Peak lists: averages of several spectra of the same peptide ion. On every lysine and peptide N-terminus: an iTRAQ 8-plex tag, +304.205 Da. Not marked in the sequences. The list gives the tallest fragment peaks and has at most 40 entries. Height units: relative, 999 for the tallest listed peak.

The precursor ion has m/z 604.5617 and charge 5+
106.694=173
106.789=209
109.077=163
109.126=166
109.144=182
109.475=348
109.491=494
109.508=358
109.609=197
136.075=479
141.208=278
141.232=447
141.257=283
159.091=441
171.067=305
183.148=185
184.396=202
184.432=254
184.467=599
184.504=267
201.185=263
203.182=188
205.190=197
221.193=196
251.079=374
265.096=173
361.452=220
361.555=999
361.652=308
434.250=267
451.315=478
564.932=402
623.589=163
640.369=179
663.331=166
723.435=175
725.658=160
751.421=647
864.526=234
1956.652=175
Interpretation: EIGFIVYSIGKPLDQWLK (weak)
Peak identities:
106.694=173 unassigned
106.789=209 unassigned
109.077=163 unassigned
109.126=166 unassigned
109.144=182 unassigned
109.475=348 unassigned
109.491=494 unassigned
109.508=358 unassigned
109.609=197 unassigned
136.075=479 Y immonium
141.208=278 unassigned
141.232=447 unassigned
141.257=283 unassigned
159.091=441 W immonium
171.067=305 unassigned
183.148=185 unassigned
184.396=202 unassigned
184.432=254 unassigned
184.467=599 unassigned
184.504=267 unassigned
201.185=263 unassigned
203.182=188 unassigned
205.190=197 unassigned
221.193=196 unassigned
251.079=374 unassigned
265.096=173 unassigned
361.452=220 unassigned
361.555=999 unassigned
361.652=308 unassigned
434.250=267 b1
451.315=478 y1
564.932=402 unassigned
623.589=163 unassigned
640.369=179 unassigned
663.331=166 unassigned
723.435=175 a4
725.658=160 unassigned
751.421=647 b4
864.526=234 b5
1956.652=175 unassigned

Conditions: The sample was taken from Arabidopsis thaliana. The fragments were produced by HCD.